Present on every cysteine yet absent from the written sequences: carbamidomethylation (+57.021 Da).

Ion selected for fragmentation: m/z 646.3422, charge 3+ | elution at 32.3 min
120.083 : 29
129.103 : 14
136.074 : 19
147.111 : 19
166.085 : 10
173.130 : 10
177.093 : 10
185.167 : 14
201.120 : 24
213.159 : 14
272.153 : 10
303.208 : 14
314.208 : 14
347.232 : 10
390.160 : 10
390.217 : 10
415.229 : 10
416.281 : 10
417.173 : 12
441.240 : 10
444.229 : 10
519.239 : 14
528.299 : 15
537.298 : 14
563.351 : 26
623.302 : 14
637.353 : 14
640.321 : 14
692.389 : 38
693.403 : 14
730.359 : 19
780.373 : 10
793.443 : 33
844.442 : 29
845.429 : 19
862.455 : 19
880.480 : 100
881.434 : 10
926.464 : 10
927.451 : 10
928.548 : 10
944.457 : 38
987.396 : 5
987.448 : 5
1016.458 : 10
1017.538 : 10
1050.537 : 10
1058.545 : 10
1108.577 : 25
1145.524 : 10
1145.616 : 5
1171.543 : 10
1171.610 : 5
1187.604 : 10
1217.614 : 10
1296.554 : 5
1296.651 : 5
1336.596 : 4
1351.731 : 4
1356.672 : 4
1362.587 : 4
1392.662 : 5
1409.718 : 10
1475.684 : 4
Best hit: VLTDVSDVDISTEFLGVK
Reliability: confident, 99%
PTMs: none; Elemental formula: C86H141N19O31; Theoretical neutral mass: 1936.0041 Da; Precursor mass error: +0.4 ppm; Intensity explained: 51%; Cleavages seen: 13 of 17; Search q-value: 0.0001
Labelled peaks: Imm-F at 120.083; y1-H2O at 129.103; y1 at 147.111; a2 at 185.167; b2 at 213.159; y3 at 303.208; b3 at 314.208; y4 at 416.281; b5 at 528.299; y5 at 563.351; y6 at 692.389; b7 at 730.359; y7 at 793.443; y8-H2O at 862.455; y8 at 880.480; b9-H2O at 926.464; b9 at 944.457; y10 at 1108.577; b13-H2O at 1356.672; y13-NH3 at 1392.662; y13 at 1409.718

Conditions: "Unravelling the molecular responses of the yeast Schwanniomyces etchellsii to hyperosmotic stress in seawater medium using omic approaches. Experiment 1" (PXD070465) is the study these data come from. Conditions of this sample: organism: Schwanniomyces etchellsii; strain: CECT 11406; material: yeast cells. Enzyme used for proteolysis: trypsin. The peptides were measured on TripleTOF 6600+.